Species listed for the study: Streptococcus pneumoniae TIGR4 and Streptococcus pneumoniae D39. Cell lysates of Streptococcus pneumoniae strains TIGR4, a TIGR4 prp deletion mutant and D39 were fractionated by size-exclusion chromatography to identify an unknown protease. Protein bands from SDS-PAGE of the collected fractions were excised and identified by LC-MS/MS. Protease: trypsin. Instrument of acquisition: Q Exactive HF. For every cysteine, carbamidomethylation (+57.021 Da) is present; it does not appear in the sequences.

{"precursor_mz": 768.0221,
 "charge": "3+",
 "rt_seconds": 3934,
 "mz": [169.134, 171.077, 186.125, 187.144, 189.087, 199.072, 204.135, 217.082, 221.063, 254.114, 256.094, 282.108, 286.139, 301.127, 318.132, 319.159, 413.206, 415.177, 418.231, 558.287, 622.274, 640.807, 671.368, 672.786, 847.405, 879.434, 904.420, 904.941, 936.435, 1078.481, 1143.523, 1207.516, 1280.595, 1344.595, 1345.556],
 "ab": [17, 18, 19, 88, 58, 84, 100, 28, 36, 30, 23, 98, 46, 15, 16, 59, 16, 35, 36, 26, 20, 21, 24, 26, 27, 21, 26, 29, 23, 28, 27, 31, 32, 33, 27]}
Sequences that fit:
1) DTTIDGLEIHENDNLGM[Oxidation]VDGK (confidence 99%)
Modified residues: oxidation on M17
Share of listed intensity explained: 57%
Bond coverage: 10 of 20
Precursor neutral mass: 2301.044 Da
Explained peaks: 186.125 y2-18; 189.087 a2; 199.072 b2-18; 204.135 y2; 217.082 b2; 286.139 int(IDG); 318.132 b3; 319.159 y3; 413.206 b4-18; 418.231 y4; 558.287 y6-64; 622.274 y6; 672.786 y12^2; 936.435 y17^2; 1078.481 y10; 1143.523 y11-64; 1207.516 y11; 1280.595 y12-64; 1344.595 y12